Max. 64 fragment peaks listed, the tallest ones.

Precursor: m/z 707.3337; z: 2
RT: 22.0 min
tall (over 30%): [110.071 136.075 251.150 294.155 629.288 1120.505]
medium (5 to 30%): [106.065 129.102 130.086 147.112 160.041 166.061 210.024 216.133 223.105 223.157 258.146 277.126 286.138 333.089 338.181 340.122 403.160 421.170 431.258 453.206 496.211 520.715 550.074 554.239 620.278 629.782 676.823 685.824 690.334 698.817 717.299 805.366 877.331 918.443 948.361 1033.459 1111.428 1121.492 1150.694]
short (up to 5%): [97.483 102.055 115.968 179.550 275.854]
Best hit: [Carbamyl]-LHSDIDSGDGNIK
Certainty: fair, 75%
Other contenders: something unlisted - speculative, 25%
Annotated peaks: {"110.07": "immonium H", "129.10": "a1", "130.09": "y1-NH3", "147.11": "y1", "294.16": "b2", "340.12": "int(HSD)", "431.26": "y4", "453.21": "int(HSDI)", "496.21": "b4", "520.72": "b10^2", "620.28": "y12-H2O^2", "629.29": "y12^2", "690.33": "y7", "698.82": "precursor-NH3^2", "805.37": "y8", "918.44": "y9", "1033.46": "y10", "1120.51": "y11"}

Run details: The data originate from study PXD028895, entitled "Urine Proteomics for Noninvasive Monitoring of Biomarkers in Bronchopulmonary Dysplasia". The material is from Homo sapiens. The sample: material: urine; time: within 72 hours of birth; extract: MStern Blotting tryptic digest. Protease used: trypsin. The spectra come from Q Exactive, and fragmentation was by HCD.